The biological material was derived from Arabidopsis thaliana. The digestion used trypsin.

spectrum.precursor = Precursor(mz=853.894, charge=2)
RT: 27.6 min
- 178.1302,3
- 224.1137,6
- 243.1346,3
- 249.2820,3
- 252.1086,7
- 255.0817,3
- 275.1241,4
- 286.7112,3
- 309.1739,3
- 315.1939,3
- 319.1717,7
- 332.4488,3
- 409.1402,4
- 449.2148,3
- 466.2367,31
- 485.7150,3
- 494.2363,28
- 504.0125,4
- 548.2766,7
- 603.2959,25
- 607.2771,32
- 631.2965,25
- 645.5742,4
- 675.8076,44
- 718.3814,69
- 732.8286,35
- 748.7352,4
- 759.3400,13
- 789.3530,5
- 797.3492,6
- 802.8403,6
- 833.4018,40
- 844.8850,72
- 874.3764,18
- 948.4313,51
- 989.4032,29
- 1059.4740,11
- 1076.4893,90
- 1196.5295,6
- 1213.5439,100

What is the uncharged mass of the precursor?
M = (m/z − 1.00728) × 2 = 1705.773 Da.

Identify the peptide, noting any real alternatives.
IENHHQDDGLTQSGR
Confidence: 0.99

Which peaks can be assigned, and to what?
319.1717 y(3) +SGR, 548.2766 y(5) +TQ, 718.3814 y(7) +GL, 833.4018 y(8) +D, 948.4313 y(9) +D, 1076.4893 y(10) +Q, 1213.5439 y(11) +H, 607.2771 y(11)++, 675.8076 y(12)++ +H, 732.8286 y(13)++ +N, 797.3492 y(14)++ +E, 243.1346 b(2) +IE, 494.2363 b(4) +NH, 631.2965 b(5) +H, 759.3400 b(6) +Q, 874.3764 b(7) +D, 989.4032 b(8) +D, 1059.4740 y(10)-NH3, 1196.5295 y(11)-NH3, 466.2367 a(4), 603.2959 a(5), 844.8850 parent-H2O++, 224.1137 internal NH-CO, 252.1086 internal NH, 275.1241 internal HH

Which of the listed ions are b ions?
b2, b4, b5, b6, b7 and b8.

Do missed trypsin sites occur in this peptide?
The peptide contains none.

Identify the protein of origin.
Protein IQ-DOMAIN 29 (IQD29, A0A1P8B0B7), residues 493 to 507 (not unique: other genes encoding it, 2).

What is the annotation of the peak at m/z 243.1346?
For m/z 243.1346, the assignment is b(2): the first 2 residues (IE), charge 1+.